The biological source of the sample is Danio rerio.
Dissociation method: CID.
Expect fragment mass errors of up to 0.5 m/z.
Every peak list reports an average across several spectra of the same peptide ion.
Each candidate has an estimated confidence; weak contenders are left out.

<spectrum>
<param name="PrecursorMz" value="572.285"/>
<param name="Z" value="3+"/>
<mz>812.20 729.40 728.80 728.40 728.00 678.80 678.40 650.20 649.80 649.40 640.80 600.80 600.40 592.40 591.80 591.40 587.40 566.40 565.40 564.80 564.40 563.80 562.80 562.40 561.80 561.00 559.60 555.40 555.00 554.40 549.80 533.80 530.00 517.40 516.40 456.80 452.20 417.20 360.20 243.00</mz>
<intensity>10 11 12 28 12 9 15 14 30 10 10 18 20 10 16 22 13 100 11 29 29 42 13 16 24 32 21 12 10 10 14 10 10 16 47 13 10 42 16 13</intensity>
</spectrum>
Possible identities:
1) IEYATAYSQTAVGGQR, probability 0.90
Modified residues: none | Formula: C74H115N21O26 | Calculated monoisotopic mass: 1713.8322 Da | Stretches of unproven order: I1-E2, Y3-A6, S8-T10, G14-R16
Interpreted peaks:
* 360.20 = y3
* 417.20 = y4
* 516.40 = y5
* 587.40 = y6
* 452.20 = y9++
* 533.80 = y10++
* 243.00 = b2
* 649.40 = b6
* 600.40 = b11++
* 649.80 = b12++
* 678.40 = b13++
* 566.40 = precursor-H2O+++
* 517.40 = y5 isotope